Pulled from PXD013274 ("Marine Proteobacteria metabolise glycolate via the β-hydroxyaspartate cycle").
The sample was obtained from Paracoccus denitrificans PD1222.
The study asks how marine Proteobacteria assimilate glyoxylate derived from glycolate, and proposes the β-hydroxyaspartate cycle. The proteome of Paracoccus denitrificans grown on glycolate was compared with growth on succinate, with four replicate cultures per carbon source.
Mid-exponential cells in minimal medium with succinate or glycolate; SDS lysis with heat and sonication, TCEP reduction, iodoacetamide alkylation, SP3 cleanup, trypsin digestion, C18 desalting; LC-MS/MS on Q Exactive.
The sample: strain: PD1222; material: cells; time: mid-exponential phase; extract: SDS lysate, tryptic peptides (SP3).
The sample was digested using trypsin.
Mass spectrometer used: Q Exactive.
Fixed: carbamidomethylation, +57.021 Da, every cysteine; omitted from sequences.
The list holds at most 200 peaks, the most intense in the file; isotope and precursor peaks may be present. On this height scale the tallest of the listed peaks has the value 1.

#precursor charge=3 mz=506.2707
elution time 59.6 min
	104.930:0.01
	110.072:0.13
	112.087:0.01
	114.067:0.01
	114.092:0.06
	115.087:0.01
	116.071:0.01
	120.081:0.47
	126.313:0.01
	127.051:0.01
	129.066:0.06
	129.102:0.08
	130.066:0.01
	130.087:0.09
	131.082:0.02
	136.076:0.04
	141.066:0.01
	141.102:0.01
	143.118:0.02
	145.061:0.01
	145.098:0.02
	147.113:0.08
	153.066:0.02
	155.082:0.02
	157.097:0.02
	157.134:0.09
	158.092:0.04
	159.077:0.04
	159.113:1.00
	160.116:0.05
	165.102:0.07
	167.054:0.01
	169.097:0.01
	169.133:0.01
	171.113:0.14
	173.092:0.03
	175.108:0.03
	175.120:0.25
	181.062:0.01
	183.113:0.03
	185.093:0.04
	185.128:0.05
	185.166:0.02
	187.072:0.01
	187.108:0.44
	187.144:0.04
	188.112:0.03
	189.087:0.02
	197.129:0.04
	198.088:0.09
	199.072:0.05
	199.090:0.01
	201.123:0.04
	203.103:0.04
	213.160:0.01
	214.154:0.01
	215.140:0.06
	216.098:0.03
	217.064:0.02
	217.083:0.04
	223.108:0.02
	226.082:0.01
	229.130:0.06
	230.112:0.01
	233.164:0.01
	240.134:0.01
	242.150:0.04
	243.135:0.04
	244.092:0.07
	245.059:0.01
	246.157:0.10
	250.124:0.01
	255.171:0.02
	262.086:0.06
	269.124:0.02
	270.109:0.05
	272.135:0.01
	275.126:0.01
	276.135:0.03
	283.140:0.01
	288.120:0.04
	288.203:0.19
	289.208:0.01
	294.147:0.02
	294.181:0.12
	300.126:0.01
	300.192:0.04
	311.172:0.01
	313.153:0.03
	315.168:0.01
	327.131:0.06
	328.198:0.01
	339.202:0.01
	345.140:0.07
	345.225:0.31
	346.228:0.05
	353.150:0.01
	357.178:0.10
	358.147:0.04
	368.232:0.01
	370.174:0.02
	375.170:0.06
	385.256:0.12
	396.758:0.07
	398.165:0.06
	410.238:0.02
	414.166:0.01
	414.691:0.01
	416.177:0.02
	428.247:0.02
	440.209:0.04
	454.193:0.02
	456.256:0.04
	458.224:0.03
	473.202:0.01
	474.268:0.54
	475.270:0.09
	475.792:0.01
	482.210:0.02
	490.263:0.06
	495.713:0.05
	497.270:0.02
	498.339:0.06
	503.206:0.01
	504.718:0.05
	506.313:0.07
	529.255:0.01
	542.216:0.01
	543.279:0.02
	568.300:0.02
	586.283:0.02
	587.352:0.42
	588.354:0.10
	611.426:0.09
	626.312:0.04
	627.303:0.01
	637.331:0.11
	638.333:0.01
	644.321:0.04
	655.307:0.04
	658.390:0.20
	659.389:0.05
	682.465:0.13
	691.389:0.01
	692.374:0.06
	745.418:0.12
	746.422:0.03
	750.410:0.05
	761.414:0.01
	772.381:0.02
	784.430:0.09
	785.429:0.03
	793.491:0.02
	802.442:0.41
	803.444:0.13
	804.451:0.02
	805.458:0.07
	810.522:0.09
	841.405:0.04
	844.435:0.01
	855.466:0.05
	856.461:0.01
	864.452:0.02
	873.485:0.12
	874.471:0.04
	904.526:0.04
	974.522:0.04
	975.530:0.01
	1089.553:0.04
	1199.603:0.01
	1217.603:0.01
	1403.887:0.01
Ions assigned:
mz,ion
175.12,y1 +R
246.16,y2 +A
345.23,y3 +V
474.27,y4 +E
587.35,y5 +L
294.18,y5++
658.39,y6 +A
745.42,y7 +S
802.44,y8 +G
873.49,y9 +A
974.52,y10 +T
1089.55,y11 +D
1217.60,y13 +GA
187.11,b2 +SV
300.19,b3 +I
428.25,b5 +GA
543.28,b6 +D
644.32,b7 +T
772.38,b9 +AG
158.09,y1-NH3
229.13,y2-NH3
328.20,y3-NH3
456.26,y4-H2O
784.43,y8-H2O
855.47,y9-H2O
1199.60,y13-H2O
169.10,b2-H2O
339.20,b4-H2O
410.24,b5-H2O
626.31,b7-H2O
841.41,b10-H2O
159.11,a2
127.05,int. GS-H2O
129.07,int. GA
131.08,int. SA-CO
141.07,int. SA-H2O
143.12,int. IG-CO
145.06,int. GS
145.10,int. TA-CO
155.08,int. TA-H2O
157.13,int. AL-CO
159.08,int. SA
171.11,int. IG
173.09,int. TA
185.13,int. AL
185.17,int. VI-CO
187.07,int. AD
189.09,int. DT-CO
198.09,int. AGS-H2O
199.07,int. DT-H2O
213.16,int. VI
215.14,int. LE-CO
216.10,int. AGS
217.08,int. DT
230.11,int. TAG
242.15,int. IGA
243.14,int. LE
244.09,int. GAD
270.11,int. ADT-H2O
288.12,int. ADT
345.14,int. GADT
357.18,int. IGAD
112.09,immonium R-NH3
160.12,a2 isotope
188.11,b2 isotope
199.09,int. AGS-H2O isotope
346.23,y3 isotope
475.27,y4 isotope
588.35,y5 isotope
659.39,y6 isotope
746.42,y7 isotope
785.43,y8-H2O isotope
803.44,y8 isotope
804.45,y8 2nd isotope
975.53,y10 isotope
Suggested sequence: SVIGADTAGSALEVAR
How sure: 99%
Chemical formula: C63H109N19O24
Calculated mass: 1515.7893 Da
Mass error: +0.6 ppm
Intensity explained: 63%
Cleavages seen: 13 of 15
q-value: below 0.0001
Protein match: prephenate dehydratase (Pden_1809, A1B312)
Location: 127-142
Protein's organism: Paracoccus denitrificans
Measured neutral mass: 1515.790 Da